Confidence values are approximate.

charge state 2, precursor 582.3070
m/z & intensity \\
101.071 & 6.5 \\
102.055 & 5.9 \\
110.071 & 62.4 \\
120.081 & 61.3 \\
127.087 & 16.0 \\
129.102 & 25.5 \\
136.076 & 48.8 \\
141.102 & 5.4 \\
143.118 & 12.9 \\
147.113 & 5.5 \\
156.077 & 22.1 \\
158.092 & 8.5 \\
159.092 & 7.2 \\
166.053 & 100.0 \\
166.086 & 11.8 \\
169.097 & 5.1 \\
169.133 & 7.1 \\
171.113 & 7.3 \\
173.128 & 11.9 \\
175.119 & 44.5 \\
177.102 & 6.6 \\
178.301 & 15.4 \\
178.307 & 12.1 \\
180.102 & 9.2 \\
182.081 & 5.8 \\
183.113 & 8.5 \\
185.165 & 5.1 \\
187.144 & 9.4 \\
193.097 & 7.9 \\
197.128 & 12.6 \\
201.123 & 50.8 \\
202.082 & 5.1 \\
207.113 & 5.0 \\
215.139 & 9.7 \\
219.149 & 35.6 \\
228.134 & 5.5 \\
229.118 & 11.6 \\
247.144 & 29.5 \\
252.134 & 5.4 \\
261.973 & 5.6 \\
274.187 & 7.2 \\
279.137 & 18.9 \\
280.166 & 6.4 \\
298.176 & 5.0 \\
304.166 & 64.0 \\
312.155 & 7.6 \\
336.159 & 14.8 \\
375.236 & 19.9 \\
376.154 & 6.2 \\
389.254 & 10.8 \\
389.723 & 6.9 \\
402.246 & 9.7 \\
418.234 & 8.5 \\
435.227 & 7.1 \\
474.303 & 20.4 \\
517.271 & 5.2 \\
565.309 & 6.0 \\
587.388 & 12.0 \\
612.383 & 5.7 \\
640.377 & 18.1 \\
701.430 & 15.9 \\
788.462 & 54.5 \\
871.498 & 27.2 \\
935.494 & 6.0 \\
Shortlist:
* DLM[+15.9949]SNLVTVR	99%
Modified residues: oxidation on M3
Backbone bonds with an ion: 8 of 9
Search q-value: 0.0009
Residues whose order the peaks leave open: D1-L2
Interpreted peaks:
mz,ion
175.119,y1+ +R
274.187,y2+ +V
375.236,y3+ +T
474.303,y4+ +V
587.388,y5+ +L
701.430,y6+ +N
788.462,y7+ +S
935.494,y8+ +M[+15.9949]
229.118,b2+ +DL
376.154,b3+ +M[+15.9949]
158.092,y1-NH3+
871.498,y8-CH4SO+
312.155,b3-CH4SO+
201.123,a2+

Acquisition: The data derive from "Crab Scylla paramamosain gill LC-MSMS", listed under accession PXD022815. The biological source of the sample is Scylla paramamosain. For digestion, trypsin was used. MS/MS on Orbitrap Fusion Lumos, fragmentation by HCD.